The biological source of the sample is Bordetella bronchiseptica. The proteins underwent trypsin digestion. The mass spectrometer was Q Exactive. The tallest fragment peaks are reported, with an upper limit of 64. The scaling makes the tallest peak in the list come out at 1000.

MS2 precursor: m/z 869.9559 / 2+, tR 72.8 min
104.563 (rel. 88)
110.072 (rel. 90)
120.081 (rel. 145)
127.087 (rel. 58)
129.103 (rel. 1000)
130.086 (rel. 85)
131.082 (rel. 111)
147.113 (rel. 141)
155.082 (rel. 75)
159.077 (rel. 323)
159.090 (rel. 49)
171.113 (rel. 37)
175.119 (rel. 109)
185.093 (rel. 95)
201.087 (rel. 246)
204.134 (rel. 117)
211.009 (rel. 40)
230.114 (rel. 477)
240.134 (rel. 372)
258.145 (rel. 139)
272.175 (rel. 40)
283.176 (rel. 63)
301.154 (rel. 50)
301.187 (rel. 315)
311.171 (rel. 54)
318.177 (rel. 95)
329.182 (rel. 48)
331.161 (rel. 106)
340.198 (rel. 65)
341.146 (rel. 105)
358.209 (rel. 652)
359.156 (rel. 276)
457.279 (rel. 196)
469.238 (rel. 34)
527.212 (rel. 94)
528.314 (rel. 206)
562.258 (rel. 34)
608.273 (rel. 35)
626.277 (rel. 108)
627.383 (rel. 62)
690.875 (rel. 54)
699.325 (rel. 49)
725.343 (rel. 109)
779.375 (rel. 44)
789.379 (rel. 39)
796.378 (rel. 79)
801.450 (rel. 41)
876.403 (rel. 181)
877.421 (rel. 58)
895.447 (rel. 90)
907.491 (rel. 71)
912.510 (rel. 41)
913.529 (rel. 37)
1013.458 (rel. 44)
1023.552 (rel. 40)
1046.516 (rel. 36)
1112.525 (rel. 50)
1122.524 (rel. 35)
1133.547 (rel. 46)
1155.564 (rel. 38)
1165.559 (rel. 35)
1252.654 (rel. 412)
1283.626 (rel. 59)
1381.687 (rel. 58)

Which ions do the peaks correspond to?
147.113 = y(1) | 204.134 = y(2) | 301.187 = y(3) | 358.209 = y(4) | 457.279 = y(5) | 528.314 = y(6) | 627.383 = y(7) | 912.510 = y(10) | 1252.654 = y(13) | 690.875 = y(14) 2+ | 159.077 = b(2) | 230.114 = b(3) | 359.156 = b(4) | 699.325 = b(7) | 1013.458 = b(10) | 1112.525 = b(11) | 1381.687 = b(14) | 129.103 = y(1)-H2O | 130.086 = y(1)-NH3 | 283.176 = y(3)-H2O | 340.198 = y(4)-H2O | 1023.552 = y(11)-NH3 | 341.146 = b(4)-H2O | 469.238 = b(5)-H2O | 131.082 = a(2) | 331.161 = a(4) | 127.087 = internal-GP-CO | 155.082 = internal-GP | 171.113 = internal-VA | 201.087 = internal-AE | 240.134 = internal-EK-H2O | 258.145 = internal-EK | 311.171 = internal-VGPG | 329.182 = internal-AEK | 527.212 = internal-PDQGE | 626.277 = internal-PDQGEV

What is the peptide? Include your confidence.
SAAEKPDQGEVVAVGPGK
How sure: near certain
Competing matches: nothing close

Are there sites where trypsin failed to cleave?
Zero.